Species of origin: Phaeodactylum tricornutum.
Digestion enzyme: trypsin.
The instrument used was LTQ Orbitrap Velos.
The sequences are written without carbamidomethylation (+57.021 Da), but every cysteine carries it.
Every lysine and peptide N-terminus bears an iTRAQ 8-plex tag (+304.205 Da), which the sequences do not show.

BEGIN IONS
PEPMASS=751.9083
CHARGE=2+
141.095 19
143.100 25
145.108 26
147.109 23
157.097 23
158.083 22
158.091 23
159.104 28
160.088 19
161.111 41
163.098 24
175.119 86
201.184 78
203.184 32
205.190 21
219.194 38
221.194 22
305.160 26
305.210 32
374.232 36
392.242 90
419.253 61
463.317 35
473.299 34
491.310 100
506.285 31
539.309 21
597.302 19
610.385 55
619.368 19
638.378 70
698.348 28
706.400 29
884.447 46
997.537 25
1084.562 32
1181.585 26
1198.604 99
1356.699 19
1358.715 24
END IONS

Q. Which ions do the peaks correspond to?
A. 175.119 y1, 419.253 b1, 884.447 y8, 305.210 tag ion, 1084.562 y10, 506.285 b2, 706.400 b4, 698.348 y6, 305.160 y2-NH3, 997.537 y9, 158.091 y1-NH3, 597.302 y5, 619.368 b3

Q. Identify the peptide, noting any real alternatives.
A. NSLSVTTSSFR, probability 99%

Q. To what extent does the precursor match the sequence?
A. Theoretical m/z 751.9094; mass error -1.5 ppm.

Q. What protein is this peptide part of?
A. Uncharacterized protein (PHATRDRAFT_43779, B7FTF9), residues 502 to 512.